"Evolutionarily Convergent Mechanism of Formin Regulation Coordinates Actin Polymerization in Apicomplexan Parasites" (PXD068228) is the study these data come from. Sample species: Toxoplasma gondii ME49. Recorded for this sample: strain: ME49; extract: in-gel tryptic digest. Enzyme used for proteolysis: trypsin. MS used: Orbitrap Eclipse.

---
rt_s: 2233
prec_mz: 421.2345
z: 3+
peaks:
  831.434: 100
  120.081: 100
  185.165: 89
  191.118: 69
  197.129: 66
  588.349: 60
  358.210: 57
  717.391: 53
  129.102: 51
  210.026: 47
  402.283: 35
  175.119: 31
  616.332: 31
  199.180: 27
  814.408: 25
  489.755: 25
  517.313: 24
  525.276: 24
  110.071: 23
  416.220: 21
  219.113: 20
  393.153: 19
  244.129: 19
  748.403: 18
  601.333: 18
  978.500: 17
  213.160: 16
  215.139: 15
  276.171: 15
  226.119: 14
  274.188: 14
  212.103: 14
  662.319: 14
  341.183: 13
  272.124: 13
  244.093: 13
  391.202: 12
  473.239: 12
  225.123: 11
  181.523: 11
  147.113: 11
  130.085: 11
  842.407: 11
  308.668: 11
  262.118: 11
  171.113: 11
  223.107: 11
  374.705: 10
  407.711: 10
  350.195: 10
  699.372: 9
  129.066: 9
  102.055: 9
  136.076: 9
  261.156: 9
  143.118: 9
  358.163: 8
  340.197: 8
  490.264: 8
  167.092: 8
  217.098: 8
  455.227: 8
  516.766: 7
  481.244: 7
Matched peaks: 831.434 is y7; 120.081 is F immonium; 185.165 is a2; 191.118 is internal AF-CO; 588.349 is y5; 717.391 is y6; 402.283 is y3; 175.119 is y1; 814.408 is y7-NH3; 489.755 is y8++; 517.313 is y4; 525.276 is y9++; 416.220 is y7++; 219.113 is internal AF; 244.129 is internal DK; 978.500 is y8; 213.160 is b2; 274.188 is y2; 244.093 is internal NE; 842.407 is b8-H2O; 262.118 is internal FN; 171.113 is internal VA; 407.711 is y7-NH3++; 350.195 is y6-H2O++; 699.372 is y6-H2O; 102.055 is E immonium; 143.118 is internal VA-CO; 516.766 is y9-NH3++; 481.244 is y8-NH3++
Putative peptide: LVAFNEADKVR (0.99)
Mods: none
Formula: C56H92N16O17
Calculated monoisotopic mass: 1260.6826 Da